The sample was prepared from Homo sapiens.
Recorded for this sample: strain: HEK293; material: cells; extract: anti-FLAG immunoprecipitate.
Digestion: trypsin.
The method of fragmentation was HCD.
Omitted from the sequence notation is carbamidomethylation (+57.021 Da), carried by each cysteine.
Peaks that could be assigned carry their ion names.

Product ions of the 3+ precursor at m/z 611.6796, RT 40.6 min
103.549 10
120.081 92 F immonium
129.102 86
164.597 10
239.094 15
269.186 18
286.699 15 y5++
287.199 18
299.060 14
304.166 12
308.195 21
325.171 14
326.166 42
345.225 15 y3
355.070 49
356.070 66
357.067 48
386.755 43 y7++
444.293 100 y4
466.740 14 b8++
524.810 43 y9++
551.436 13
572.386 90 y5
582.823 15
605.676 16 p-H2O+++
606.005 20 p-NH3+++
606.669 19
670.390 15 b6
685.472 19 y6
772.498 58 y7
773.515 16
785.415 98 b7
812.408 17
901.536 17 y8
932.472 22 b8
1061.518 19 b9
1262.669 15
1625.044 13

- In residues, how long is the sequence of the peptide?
  Residue count: 16.

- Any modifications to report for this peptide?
  No modifications to list.

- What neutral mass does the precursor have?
  1832.017 Da, obtained as 3 × (m/z − 1.00728).

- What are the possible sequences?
  TRLGLEDFESLKVIGR
Probability: 0.99

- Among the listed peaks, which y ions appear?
  y3, y4, y5, y6, y7, y8 and y9.